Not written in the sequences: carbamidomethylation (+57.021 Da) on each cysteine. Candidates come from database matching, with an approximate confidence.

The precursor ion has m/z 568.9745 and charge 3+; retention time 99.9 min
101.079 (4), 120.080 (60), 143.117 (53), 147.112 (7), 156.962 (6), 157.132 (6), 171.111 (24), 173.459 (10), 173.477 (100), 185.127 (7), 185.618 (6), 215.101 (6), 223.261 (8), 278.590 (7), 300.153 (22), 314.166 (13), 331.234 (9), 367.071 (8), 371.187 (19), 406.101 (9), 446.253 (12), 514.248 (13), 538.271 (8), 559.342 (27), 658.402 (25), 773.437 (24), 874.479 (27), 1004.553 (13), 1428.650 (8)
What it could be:
  AVEAIEAFTDVIDAIK [0.99]
Elemental formula: C77H125N17O26
Share of listed intensity explained: 63%
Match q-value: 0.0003
Measured neutral mass: 1703.902 Da
Stretches of unproven order: A1-V2, I5-F8, A14-I15
Fragment matches: y1 (147.112); y3 (331.234); y4 (446.253); y5 (559.342); y6 (658.402); y7 (773.437); y8 (874.479); b2 (171.111); b3 (300.153); b4 (371.187); a2 (143.117); int(AI-CO) (157.132); int(AI) (185.127); int(DV) (215.101); int(EAI) (314.166); imm. F (120.080)

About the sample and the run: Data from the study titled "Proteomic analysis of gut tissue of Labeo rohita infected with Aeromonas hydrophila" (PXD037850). The sample material stems from Labeo rohita. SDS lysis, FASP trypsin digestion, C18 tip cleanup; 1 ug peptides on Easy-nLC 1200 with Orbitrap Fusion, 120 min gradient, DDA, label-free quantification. Experimental condition: material: intestine tissue; treatment: vehicle (PBS injection); time: 48 hours post infection. The peptides come from proteins digested with trypsin. Mass spectrometer Orbitrap Fusion, fragmentation HCD.